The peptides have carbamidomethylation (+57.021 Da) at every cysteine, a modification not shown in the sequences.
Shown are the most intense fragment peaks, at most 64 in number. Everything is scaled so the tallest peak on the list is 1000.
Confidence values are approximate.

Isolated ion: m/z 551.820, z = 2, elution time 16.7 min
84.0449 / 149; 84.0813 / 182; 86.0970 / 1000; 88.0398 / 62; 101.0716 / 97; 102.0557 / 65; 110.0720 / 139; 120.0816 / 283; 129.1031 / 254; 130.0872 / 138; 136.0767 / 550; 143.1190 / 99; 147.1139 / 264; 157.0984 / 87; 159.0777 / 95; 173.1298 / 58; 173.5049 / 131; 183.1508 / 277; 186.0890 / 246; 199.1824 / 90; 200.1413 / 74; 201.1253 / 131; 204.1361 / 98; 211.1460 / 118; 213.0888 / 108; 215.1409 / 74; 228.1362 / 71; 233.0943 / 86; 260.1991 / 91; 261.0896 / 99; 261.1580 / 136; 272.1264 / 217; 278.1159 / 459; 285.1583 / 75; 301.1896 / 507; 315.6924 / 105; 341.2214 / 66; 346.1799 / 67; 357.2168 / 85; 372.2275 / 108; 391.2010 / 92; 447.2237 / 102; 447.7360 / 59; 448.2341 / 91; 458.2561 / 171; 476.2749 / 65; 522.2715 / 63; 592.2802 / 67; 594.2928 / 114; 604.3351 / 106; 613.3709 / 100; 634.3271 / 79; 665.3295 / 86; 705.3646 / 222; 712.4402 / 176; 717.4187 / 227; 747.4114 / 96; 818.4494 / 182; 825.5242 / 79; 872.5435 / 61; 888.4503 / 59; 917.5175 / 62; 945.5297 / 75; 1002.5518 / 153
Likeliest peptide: YNIVQLAPGK, confident, 99%
Modified residues: none
Matched intensity: 46%
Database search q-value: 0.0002
Precursor neutral mass: 1101.625 Da
Residues whose order the peaks leave open: Y1-N2, Q5-L6
Matched peaks:
84.0449 immonium Q-17
84.0813 immonium K-17
86.0970 immonium L/I
101.0716 immonium Q
129.1031 y1-18
130.0872 y1-17
136.0767 immonium Y
147.1139 y1
204.1361 y2
261.0896 b2-17
278.1159 b2
301.1896 y3
341.2214 internal-IVQ
372.2275 y4
391.2010 b3
613.3709 y6
712.4402 y7
825.5242 y8

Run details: Organism: Saccharomyces cerevisiae. The sample: method: nano C18 LC, Orbitrap Fusion DDA, label-free. Digestion of the proteins employed trypsin. Note that fragmentation was by HCD.